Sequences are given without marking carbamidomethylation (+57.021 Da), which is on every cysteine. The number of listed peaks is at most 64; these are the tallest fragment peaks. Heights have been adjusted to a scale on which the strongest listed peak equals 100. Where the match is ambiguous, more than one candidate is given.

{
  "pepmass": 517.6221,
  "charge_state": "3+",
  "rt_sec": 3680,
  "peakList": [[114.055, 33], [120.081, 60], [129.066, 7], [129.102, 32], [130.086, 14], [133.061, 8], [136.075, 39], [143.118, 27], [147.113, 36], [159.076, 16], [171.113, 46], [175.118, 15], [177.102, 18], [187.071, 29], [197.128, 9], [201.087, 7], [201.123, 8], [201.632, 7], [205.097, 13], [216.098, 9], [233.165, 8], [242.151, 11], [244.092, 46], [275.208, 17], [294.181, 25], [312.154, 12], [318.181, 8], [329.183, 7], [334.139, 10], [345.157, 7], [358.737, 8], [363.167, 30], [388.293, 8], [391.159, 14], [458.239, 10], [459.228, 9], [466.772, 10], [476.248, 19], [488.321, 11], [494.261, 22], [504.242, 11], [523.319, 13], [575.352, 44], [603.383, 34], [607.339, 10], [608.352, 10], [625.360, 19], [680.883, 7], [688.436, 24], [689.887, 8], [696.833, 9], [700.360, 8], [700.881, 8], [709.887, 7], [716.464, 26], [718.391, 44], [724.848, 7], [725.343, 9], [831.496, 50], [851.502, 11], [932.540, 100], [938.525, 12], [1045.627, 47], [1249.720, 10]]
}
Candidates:
  VAAVGSQSYLSSILR (firm)
Molecular formula: C68H115N19O22 | Precursor error: -1.2 ppm | Backbone bonds with an ion: 8 of 14 | Species: Mus musculus | Observed mass: 1549.844 Da | Stretches of unproven order: V1-A2, V4-Q7, S12-L14
Matched peaks:
immonium Y	136.075
a2	143.118
b2	171.113
y1	175.118
b3	242.151
y4	488.321
y5	575.352
y6	688.436
b8	700.360
y7	851.502
y8	938.525

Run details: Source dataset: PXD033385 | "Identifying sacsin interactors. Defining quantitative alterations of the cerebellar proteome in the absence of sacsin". The study's record names Homo sapiens and Mus musculus. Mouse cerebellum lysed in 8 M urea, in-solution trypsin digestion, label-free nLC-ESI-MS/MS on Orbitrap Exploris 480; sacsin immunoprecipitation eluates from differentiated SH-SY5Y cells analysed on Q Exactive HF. The sample: strain: C57BL/6; material: cerebellum; genotype: wild type; extract: whole tissue lysate (8 M urea); method: Orbitrap Exploris 480. The protease here was trypsin. Fragmentation: HCD.